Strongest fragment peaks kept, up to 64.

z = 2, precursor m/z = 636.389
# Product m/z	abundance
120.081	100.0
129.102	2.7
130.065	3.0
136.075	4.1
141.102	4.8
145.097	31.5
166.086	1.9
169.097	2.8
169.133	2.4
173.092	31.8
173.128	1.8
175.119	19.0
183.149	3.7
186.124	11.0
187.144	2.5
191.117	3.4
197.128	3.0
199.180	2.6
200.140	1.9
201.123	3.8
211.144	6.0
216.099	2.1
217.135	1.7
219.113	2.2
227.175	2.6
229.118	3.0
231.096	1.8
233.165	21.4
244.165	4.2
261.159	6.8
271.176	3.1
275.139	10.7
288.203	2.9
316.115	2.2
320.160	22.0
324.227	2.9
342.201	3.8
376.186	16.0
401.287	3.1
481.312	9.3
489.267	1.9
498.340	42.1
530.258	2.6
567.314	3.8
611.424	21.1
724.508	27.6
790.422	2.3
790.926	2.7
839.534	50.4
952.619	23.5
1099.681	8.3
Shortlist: {"TAFLDLLPLIR": "99%"}
Explained intensity: 87%
Bond coverage: 9 of 10
Source protein: Peroxisomal acyl-coenzyme A oxidase 2 (Acox2, Q9QXD1)
Residues: 607-617
Organism: Mus musculus
Neutral mass: 1270.763 Da
Fragment annotation:
m/z 175.119: y1 +R
m/z 288.203: y2 +I
m/z 401.287: y3 +L
m/z 498.340: y4 +P
m/z 611.424: y5 +L
m/z 724.508: y6 +L
m/z 839.534: y7 +D
m/z 952.619: y8 +L
m/z 1099.681: y9 +F
m/z 173.092: b2 +TA
m/z 320.160: b3 +F
m/z 271.176: y2-17
m/z 481.312: y4-17
m/z 530.258: b5-18
m/z 145.097: a2
m/z 183.149: LP-28 internal
m/z 191.117: AF-28 internal
m/z 199.180: LL-28 internal
m/z 201.123: LD-28 internal
m/z 211.144: LP internal
m/z 219.113: AF internal
m/z 227.175: LL internal
m/z 229.118: LD internal
m/z 233.165: FL-28 internal
m/z 261.159: FL internal
m/z 324.227: LLP internal
m/z 342.201: LDL internal
m/z 376.186: FLD internal
m/z 489.267: FLDL internal
m/z 120.081: immonium F

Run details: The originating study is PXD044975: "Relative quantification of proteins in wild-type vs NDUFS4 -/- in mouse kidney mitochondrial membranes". Source organism: Mus musculus. Sample details: material: kidney mitochondrial membranes; genotype: wild type; health: healthy; time: age 4-5 weeks. Proteins were subjected to digestion with trypsin. Spectra from Q Exactive HF, fragmentation method HCD.